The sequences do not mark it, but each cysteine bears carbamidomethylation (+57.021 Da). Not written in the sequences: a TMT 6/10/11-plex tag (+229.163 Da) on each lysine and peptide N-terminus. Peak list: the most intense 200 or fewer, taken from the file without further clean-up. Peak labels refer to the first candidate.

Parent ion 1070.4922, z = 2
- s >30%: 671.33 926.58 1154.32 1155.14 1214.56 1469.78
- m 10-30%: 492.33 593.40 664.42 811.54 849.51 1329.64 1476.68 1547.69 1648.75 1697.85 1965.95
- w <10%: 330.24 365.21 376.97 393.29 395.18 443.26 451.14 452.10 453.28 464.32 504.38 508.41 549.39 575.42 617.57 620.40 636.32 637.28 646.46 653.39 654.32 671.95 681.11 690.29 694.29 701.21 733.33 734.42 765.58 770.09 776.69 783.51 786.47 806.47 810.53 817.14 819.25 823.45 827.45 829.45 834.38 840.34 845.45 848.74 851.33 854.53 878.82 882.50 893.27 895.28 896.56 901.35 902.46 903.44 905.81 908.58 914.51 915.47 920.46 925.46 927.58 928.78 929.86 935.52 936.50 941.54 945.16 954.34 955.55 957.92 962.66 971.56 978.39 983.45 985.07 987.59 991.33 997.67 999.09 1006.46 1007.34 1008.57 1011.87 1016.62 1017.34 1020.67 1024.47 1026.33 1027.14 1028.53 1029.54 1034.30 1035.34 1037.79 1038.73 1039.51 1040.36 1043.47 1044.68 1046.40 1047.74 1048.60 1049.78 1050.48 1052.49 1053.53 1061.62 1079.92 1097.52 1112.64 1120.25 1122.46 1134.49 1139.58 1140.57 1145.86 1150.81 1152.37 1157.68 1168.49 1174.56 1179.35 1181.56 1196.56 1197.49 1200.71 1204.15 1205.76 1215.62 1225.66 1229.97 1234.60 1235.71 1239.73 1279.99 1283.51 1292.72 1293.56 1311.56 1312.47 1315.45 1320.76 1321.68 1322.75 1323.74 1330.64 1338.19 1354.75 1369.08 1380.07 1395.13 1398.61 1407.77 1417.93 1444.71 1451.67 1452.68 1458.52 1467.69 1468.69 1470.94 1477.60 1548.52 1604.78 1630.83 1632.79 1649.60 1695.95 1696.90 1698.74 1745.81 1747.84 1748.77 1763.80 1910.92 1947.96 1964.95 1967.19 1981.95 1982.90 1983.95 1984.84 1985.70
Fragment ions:
508.41,y4
671.33,y5 +Y
786.47,y6 +D
1028.53,y8 +LE
1157.68,y9 +E
1214.56,y10 +G
1329.64,y11 +N[Deamidated]
1476.68,y12 +F
1547.69,y13 +A
1648.75,y14 +T
1747.84,y15 +V
393.29,b1 +Y
492.33,b2 +V
593.40,b3 +T
664.42,b4 +A
811.54,b5 +F
926.58,b6 +N[Deamidated]
983.45,b7 +G
1112.64,b8 +E
1225.66,b9 +L
1354.75,b10 +E
1469.78,b11 +D
1632.79,b12 +Y
1965.95,b15 +MSD
1196.56,y10-H2O
1311.56,y11-H2O
646.46,b4-H2O
365.21,a1
783.51,a5
1061.62,parent-H2O^2+
927.58,b6 13C
1029.54,y8 13C
1197.49,y10-H2O 13C
1215.62,y10 13C
1312.47,y11-H2O 13C
1330.64,y11 13C
1470.94,b11 13C
1477.60,y12 13C
1548.52,y13 13C
1649.60,y14 13C
1748.77,y15 13C
Sequences that fit: {"YVTAFN[Deamidated]GELEDYMSDR": "99%"}
Molecular formula: C91[13C]4H139N20[15N]O33S
Calculated mass: 2138.9669 Da
Mass error: +1.4 ppm
Share of listed intensity explained: 57%
Cleavages seen: 13 of 15
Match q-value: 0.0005
Species: Homo sapiens
Observed mass: 2138.970 Da

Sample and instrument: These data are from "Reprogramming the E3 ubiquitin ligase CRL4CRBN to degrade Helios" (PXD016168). Sample species: Homo sapiens. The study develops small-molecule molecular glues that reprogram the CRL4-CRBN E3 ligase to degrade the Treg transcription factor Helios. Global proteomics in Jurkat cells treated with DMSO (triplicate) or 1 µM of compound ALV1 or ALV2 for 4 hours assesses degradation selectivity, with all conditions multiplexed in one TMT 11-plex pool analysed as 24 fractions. Conditions of this sample: run type: fraction series; strain: Jurkat; material: cells; health: T-cell acute lymphoblastic leukemia cell line; time: 4 hours; tmt channels: vehicle (DMSO) x3, ALV1 1 µM, ALV2 1 µM; fraction: 13. Peptides were generated by digestion with trypsin. Note that the data were acquired on Orbitrap Fusion Lumos with CID fragmentation. MS2 resolution: low (0.5 m/z tolerance).